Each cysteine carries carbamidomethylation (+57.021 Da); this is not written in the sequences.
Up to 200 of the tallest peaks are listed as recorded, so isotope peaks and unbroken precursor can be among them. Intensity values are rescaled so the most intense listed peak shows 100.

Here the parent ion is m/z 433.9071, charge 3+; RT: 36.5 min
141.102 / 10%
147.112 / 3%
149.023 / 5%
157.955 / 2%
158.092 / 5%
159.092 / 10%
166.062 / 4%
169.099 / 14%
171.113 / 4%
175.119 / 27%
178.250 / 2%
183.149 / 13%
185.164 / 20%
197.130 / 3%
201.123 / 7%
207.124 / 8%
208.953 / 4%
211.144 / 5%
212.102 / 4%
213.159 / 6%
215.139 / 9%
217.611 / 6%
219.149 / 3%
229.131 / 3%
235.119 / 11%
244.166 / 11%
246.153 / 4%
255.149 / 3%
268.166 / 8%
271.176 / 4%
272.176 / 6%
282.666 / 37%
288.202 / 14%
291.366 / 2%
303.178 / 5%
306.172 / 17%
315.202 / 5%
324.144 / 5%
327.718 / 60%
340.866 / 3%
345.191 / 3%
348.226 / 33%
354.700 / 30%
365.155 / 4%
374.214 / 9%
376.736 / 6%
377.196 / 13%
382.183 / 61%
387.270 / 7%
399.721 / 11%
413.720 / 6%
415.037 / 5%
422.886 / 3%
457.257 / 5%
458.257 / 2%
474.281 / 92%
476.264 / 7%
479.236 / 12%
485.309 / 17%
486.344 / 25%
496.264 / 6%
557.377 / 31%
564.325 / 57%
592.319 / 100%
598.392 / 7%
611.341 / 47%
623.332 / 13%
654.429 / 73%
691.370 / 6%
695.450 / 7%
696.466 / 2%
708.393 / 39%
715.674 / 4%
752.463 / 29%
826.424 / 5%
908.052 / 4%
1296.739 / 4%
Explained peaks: 158.092 (y1-NH3), 159.092 (immonium W), 175.119 (y1), 183.149 (internal PI-CO), 207.124 (internal PH-CO), 211.144 (internal PI), 229.131 (y3-NH3++), 235.119 (internal PH), 271.176 (y2-NH3), 288.202 (y2), 306.172 (y4++), 324.144 (internal HW), 345.191 (b6++), 354.700 (y5++), 365.155 (b3-NH3), 382.183 (b3), 413.720 (b7++), 457.257 (y3-NH3), 458.257 (y3-NH3 isotope), 474.281 (y3), 479.236 (b4), 564.325 (a5), 592.319 (b5), 611.341 (y4), 691.370 (y5-NH3), 708.393 (y5), 826.424 (b7)
Call: [Gln->pyro-Glu]-QNRPIPHWIR (99%)
Modifications: cyclisation to pyroglutamate on the N-terminus
Error: -0.1 ppm
Matched intensity: 51%
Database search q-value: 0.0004
Measured neutral mass: 1298.699 Da
Order not shown by the fragments: Q1-R3
Probably mixed in: IGPLGLAPK, 2+, precursor 433.28. Ions: 147.112 (y1), 171.113 (b2), 244.166 (y2), 268.166 (b3), 315.202 (y3), 485.309 (y5), 598.392 (y6), 752.463 (y8)

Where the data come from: The sample is from Arabidopsis thaliana. The digestion used trypsin.